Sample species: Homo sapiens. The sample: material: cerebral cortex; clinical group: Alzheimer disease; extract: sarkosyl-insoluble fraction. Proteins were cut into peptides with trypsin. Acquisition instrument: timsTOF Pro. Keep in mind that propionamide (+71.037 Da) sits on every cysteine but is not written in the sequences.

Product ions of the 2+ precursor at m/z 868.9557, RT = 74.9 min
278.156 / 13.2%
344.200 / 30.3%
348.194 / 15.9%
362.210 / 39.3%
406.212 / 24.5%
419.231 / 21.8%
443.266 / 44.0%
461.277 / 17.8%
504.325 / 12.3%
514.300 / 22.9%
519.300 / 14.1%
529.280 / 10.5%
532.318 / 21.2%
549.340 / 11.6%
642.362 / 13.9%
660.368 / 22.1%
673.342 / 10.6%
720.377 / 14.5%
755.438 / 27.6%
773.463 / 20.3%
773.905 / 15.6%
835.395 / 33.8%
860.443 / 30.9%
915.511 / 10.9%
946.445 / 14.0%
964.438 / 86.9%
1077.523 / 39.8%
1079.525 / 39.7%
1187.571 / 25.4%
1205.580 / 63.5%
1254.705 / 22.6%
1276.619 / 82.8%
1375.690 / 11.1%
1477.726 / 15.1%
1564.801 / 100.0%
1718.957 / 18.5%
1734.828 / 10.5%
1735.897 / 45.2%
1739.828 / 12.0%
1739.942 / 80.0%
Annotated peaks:
y2 278.156
b3-H2O 344.200
int FTV 348.194
b3 362.210
y3 406.212
int FTVA 419.231
b4-H2O 443.266
b4 461.277
b5-H2O 514.300
y4 519.300
b5 532.318
b6-H2O 642.362
b6 660.368
y6 720.377
b7-H2O 755.438
b7 773.463
y7 835.395
precursor-NH3²⁺ 860.443
y8-H2O 946.445
y8 964.438
y9 1077.523
y10-H2O 1187.571
y10 1205.580
y11 1276.619
y12 1375.690
Sequences that fit:
#1 IFTVAQLEDNSIQMK	firm
Modified residues: none
Theoretical neutral mass: 1735.8815 Da
Error: +8.8 ppm
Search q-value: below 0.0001
Protein: Solute carrier family 12 member 6 (SLC12A6, Q9UHW9)
Location: 943-957
Organism: Homo sapiens
Measured neutral mass: 1735.897 Da
Residues whose order the peaks leave open: I1-T3, N10-S11, M14-K15